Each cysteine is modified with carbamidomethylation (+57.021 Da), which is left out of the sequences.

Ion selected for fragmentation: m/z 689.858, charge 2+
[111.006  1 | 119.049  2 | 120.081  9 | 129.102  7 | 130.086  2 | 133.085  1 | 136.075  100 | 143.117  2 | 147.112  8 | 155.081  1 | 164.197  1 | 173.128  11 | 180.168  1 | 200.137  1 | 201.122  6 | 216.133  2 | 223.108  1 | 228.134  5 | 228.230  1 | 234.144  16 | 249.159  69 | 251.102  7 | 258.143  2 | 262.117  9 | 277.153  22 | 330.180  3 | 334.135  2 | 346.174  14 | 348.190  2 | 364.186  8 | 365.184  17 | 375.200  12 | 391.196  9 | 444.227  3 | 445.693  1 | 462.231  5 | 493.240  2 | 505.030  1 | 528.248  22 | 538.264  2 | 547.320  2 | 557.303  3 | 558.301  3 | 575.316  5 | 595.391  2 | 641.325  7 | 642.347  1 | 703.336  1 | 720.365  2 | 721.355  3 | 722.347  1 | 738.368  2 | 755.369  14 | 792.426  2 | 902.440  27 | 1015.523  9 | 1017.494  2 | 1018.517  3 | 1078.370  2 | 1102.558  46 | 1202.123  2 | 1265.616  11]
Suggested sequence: IYSLFNLYMSK
Confidence in the match: 99%
Modifications: none
Molecular formula: C66H99N13O17S
Residues the ladder does not order: none
Explained peaks: y1 = 147.11; y2 = 234.14; y3 = 365.18; y4 = 528.25; y5 = 641.33; y6 = 755.37; y7 = 902.44; y8 = 1015.52; y9 = 1102.56; y10 = 1265.62; b2 = 277.15; b3 = 364.19; y1-H2O = 129.10; y1-NH3 = 130.09; y2-H2O = 216.13; b3-H2O = 346.17; b6-H2O = 720.37; b6-NH3 = 721.36; a2 = 249.16; int(SL-CO) = 173.13; int(NL-CO) = 200.14; int(SL) = 201.12; int(YS-CO) = 223.11; int(NL) = 228.13; int(YS) = 251.10; int(FN) = 262.12; int(SLF-H2O) = 330.18; int(SLF) = 348.19; int(LFN) = 375.20; int(NLY) = 391.20; int(SLFN) = 462.23; int(FNLY) = 538.26; imm F = 120.08; imm Y = 136.08

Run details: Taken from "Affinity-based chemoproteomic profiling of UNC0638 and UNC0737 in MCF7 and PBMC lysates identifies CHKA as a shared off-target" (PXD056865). Sample species: Homo sapiens. Conditions of this sample: strain: peripheral blood mononuclear cells; material: whole cell lysate; extract: affinity pull-down on immobilised UNC0965 (biotinylated UNC0638). Digest: trypsin. The data come from Q Exactive. The software merged each recognised isotope cluster into one peak at charge 1.